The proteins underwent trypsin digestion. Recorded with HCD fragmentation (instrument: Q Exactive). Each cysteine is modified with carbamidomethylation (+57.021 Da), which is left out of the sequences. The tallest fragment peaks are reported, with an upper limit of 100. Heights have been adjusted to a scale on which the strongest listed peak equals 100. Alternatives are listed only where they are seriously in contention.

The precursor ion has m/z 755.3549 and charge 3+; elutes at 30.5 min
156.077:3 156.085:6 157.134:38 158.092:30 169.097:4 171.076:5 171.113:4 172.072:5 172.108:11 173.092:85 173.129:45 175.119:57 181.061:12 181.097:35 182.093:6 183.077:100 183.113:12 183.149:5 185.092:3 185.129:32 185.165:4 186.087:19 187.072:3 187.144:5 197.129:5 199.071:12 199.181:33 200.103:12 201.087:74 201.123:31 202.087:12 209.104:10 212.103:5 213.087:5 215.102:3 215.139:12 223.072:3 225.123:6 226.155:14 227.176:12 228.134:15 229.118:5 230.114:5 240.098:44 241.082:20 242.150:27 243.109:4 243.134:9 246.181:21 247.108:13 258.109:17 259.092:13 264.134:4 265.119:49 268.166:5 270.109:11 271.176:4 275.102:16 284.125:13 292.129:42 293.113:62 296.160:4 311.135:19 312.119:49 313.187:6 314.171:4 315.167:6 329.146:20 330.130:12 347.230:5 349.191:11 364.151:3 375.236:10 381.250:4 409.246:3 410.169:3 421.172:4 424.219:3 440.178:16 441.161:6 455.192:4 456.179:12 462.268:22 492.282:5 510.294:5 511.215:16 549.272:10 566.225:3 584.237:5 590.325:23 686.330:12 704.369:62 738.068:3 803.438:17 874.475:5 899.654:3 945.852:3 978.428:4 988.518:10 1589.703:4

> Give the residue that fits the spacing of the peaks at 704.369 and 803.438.
The peaks are 99.069 apart, matching valine (V) with residue mass 99.068.

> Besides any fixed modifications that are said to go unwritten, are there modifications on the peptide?
Negative.

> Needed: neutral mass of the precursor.
2263.043 Da, found by subtracting 1.00728 from the m/z and multiplying the difference by 3.

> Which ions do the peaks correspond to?
m/z 158.092: y1-NH3
m/z 175.119: y1
m/z 243.109: int(NGA)
m/z 265.119: a2
m/z 271.176: y2-NH3
m/z 275.102: b2-H2O
m/z 293.113: b2
m/z 312.119: int(EAE-H2O)
m/z 315.167: int(SLN)
m/z 330.130: int(EAE)
m/z 364.151: int(YEA)
m/z 375.236: y3
m/z 421.172: int(EYQ)
m/z 455.192: int(YQY)
m/z 456.179: b3
m/z 462.268: y4
m/z 566.225: b4-H2O
m/z 584.237: b4
m/z 590.325: y6
m/z 704.369: y7
m/z 803.438: y8
m/z 874.475: y9
m/z 988.518: y10

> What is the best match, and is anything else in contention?
YEYQYEAESLNAVNGASSLR
Match confidence: high

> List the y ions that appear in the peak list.
y1, y3, y4, y6, y7, y8, y9 and y10.

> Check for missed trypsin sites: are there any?
Count: 0.